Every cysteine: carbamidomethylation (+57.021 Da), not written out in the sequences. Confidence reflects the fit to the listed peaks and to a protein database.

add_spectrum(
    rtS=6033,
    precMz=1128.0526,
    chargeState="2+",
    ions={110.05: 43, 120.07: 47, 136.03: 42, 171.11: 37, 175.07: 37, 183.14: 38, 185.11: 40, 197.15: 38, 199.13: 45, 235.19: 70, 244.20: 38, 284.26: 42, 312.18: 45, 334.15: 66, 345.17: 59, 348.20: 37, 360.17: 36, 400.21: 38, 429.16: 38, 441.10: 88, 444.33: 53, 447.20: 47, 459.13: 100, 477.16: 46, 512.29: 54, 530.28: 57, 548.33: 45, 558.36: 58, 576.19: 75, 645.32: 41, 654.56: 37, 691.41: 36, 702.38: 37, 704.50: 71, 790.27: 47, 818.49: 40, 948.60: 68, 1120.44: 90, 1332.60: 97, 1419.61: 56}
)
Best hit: ELSM(ox)VLFSPDGDEDLFVGLR - 99%
Modifications: oxidation on M4 | Chemical formula: C100H155N23O34S | Theoretical neutral mass: 2254.0828 Da | Precursor mass error: +3.5 ppm | Explained intensity: 41% | From protein: Uncharacterized protein (SPN3US_0047, G5DEE0) | Location: 513-532 | Observed mass: 2254.091 Da | Residues whose order the peaks leave open: E1-M4, L6-F7, P9-D10, G11-D12, E13-D14, L15-F16, G18-L19
Marked peaks: 175.07 [y1], 345.17 [y3], 444.33 [y4], 704.50 [y6], 948.60 [y8], 1120.44 [y10], 1332.60 [y12], 1419.61 [y13], 477.16 [b4], 576.19 [b5], 312.18 [b3-H2O], 459.13 [b4-H2O], 120.07 [imm. F]

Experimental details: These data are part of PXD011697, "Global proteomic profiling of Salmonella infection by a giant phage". Taxonomy: Salmonella phage SPN3US. Recorded for this sample: material: cells; medium: M9CA medium with glucose. The digestion used trypsin. The mass spectrometer used for acquisition was Orbitrap Fusion Lumos. The fragment scans are low resolution (about ±0.5 m/z).